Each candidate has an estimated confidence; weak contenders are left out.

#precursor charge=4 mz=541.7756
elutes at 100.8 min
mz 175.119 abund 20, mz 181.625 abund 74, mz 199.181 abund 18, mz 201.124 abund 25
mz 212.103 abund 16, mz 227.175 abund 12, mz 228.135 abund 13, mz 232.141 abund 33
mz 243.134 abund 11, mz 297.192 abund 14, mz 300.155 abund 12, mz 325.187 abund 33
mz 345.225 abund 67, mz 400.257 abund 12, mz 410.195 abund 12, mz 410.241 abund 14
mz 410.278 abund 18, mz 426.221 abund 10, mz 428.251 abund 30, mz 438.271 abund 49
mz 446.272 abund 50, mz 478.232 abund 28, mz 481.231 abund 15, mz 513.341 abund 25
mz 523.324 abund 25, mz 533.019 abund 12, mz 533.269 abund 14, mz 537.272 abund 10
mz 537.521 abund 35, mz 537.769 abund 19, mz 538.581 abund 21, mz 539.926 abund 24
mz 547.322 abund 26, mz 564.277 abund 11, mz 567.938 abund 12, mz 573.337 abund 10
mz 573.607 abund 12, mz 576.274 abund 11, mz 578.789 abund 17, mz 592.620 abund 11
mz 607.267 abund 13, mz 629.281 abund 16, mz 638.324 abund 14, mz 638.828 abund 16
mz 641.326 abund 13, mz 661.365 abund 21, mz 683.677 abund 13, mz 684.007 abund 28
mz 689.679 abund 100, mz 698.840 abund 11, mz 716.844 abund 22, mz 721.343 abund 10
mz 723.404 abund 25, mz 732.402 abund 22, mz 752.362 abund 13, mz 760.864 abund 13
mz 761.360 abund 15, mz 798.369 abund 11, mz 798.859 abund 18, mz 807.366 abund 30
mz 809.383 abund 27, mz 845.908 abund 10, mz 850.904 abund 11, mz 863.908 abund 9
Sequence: PGGLLLGDLAPNFEANTTIGR, carrying a calcium ion in place of two protons (+37.947 Da) at an undetermined site
Chance of being right: 0.90
Peak labels: y_1+ (175.119), y_2+ (232.141), y_3+ (345.225), y_4+ (446.272), y_5+ (547.322), y_6+ (661.365), y_7+ (732.402), y_11++ (629.281), y_13++ (721.343), y_15++ (807.366), y_16++ (863.908), b_3+ (212.103), b_4+ (325.187), b_5+ (438.271), b_8+ (723.404), y_15-NH3++ (798.859), a_4+ (297.192), a_5+ (410.278), precursor-H2O++++ (537.272), precursor-NH3++++ (537.521), GGL internal (228.135), DLA internal (300.155), precursor-NH3++++ isotope (537.769)

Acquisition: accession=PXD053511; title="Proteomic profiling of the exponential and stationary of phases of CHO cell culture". Sample species: Cricetulus griseus. Experimental condition: strain: CHO-K1GS (non-antibody producing); material: cell pellet; medium: CD FortiCHO with 4 mM L-glutamine; treatment: cycloheximide before harvest; dose: 100 µg/ml for 5 min; time: 96 h (exponential phase). The peptides result from digestion with trypsin. Instrument = Orbitrap Eclipse; fragmentation = HCD.